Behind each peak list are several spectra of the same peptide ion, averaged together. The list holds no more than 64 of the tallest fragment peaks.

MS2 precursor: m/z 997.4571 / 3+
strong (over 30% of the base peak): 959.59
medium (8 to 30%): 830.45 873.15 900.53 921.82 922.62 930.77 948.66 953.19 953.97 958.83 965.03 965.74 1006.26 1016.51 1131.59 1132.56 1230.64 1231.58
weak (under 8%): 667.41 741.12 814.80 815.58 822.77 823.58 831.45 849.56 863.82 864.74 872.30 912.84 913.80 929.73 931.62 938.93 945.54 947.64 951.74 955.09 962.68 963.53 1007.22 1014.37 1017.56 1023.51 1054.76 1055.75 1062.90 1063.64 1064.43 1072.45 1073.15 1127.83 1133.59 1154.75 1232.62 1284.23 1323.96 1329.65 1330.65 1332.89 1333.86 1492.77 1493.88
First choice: QKSIS[Phospho]NKNPGNSYYVVDSVYNNEYK (about even); else QKS[Phospho]ISNKNPGNSYYVVDSVYNNEYK (about even)
Localization is not certain.
Peak assignments for the leading candidate:
667.41	y5
830.45	y6
1016.51	y8
1131.59	y9
1230.64	y10
1329.65	y11
1492.77	y12
1006.26	y17²⁺
930.77	b16²⁺
948.66	y16-H2O²⁺
963.53	b8-NH3
938.93	b17-H3PO4²⁺
965.03	p-H3PO4³⁺
1017.56	y8+i
1132.56	y9+i
1231.58	y10+i
1330.65	y11+i
1493.88	y12+i

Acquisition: Sample from Plasmodium falciparum. The data were collected using CID fragmentation. Fragments were measured at unit resolution, so match them within 0.5 m/z.